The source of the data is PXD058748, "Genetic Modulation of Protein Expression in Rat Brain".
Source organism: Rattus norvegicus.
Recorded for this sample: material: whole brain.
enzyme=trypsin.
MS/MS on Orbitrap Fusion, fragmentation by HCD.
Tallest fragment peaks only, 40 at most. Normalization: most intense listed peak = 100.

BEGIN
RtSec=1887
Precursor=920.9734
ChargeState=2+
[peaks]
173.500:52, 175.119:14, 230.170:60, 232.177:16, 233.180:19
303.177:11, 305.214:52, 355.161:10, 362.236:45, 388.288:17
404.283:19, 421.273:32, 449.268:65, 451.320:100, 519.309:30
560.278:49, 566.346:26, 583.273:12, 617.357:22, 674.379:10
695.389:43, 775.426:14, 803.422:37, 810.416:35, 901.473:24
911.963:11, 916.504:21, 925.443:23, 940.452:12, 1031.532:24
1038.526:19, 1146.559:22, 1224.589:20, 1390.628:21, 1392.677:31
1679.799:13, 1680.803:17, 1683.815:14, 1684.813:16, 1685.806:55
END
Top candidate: [TMTpro]-GSPAGEIDDEDK[TMTpro] (confidence 99%)
Modified residues: a TMTpro tag on the N-terminus and a TMTpro tag on K12
Explained intensity: 61%
Backbone bonds with an ion: 10 of 11
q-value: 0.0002
Measured neutral mass: 1839.932 Da
Residues the ladder does not order: P3-A4
Peak identities: 451.32 is y1, 566.35 is y2, 695.39 is y3, 810.42 is y4, 925.44 is y5, 1038.53 is y6, 1224.59 is y8, 1392.68 is y10, 362.24 is b1, 449.27 is b2, 617.36 is b4, 674.38 is b5, 803.42 is b6, 916.50 is b7, 1031.53 is b8, 1146.56 is b9, 1390.63 is b11, 421.27 is a2, 775.43 is a6, 911.96 is parent-H2O++, 355.16 is internal PAGE, 583.27 is internal PAGEID, 305.21 is tag ion